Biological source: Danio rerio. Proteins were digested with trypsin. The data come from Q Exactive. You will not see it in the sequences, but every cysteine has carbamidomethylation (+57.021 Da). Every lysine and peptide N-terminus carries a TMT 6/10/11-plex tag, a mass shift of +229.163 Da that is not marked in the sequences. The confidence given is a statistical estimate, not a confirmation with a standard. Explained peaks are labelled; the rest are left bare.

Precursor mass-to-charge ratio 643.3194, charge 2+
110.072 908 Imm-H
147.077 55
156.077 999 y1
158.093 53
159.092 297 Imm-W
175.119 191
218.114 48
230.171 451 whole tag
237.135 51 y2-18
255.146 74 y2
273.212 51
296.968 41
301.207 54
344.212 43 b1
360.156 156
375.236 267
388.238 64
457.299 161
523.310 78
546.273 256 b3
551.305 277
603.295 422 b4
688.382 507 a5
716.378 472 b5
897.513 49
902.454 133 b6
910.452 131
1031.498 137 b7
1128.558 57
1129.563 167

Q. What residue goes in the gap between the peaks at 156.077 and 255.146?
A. Subtraction gives 99.069, which matches the residue mass of valine (V) (99.068).

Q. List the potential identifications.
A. NSDGIWEVH [confident, 99%]

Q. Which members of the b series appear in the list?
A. b1, b3, b4, b5, b6 and b7.

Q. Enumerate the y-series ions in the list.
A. y1 and y2.

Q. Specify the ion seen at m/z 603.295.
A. What appears at m/z 603.295 is b4, namely the first 4 residues (NSDG), charge 1+.